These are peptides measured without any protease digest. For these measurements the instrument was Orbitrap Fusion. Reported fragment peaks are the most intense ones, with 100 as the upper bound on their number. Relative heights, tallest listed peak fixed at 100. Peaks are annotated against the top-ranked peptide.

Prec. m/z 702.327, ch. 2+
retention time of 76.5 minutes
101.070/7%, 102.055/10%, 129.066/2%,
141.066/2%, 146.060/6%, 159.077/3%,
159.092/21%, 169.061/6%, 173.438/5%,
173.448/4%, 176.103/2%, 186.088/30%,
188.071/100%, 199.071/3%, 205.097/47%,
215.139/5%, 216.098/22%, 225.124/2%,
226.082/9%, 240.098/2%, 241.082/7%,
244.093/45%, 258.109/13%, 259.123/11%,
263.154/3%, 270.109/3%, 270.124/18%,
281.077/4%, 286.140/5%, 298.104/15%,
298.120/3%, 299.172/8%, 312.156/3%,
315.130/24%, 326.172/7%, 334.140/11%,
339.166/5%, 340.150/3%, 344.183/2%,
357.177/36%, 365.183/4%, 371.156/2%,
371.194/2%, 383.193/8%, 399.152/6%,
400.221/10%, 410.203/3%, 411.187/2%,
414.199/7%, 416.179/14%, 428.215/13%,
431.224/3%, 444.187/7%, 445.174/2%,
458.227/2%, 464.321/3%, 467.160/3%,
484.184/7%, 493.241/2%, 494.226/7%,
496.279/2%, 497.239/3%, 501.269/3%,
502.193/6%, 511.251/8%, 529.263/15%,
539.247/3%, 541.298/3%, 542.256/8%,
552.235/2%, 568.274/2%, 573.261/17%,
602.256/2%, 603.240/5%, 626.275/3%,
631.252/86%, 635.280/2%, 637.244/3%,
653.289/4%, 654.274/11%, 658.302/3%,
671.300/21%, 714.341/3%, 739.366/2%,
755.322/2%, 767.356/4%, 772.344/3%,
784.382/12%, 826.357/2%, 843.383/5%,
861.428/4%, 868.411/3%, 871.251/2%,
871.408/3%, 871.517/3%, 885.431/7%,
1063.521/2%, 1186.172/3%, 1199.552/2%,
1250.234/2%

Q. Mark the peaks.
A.
205.097 y1 +W
334.140 y2 +E
244.093 b2 +NE
357.177 b3 +I
414.199 b4 +G
542.256 b5 +Q
671.300 b6 +E
784.382 b7 +L
885.431 b8 +T
1199.552 b11 +GQE
444.187 y3-18
445.174 y3-17
502.193 y4-17
602.256 y5-18
603.240 y5-17
226.082 b2-18
339.166 b3-18
340.150 b3-17
653.289 b6-18
654.274 b6-17
767.356 b7-17
868.411 b8-17
216.098 a2
299.172 internal IGQ
315.130 internal GQE
326.172 internal ELT-18
344.183 internal ELT
371.194 internal QEL
400.221 internal LTGQ
416.179 internal TGQE
428.215 internal EIGQ
101.070 imm(Q)
102.055 imm(E)
159.092 imm(W)

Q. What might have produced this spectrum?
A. {"NEIGQELTGQEW": "99%"}

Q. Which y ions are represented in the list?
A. y1 and y2.

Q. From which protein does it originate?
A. Toll-like receptor 3 (TLR3, O15455), residues 441 to 452.

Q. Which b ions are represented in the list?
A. b2, b3, b4, b5, b6, b7, b8 and b11.

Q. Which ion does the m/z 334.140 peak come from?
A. The peak at m/z 334.140 is the ion y2, which here means the last 2 residues (EW), charge 1+.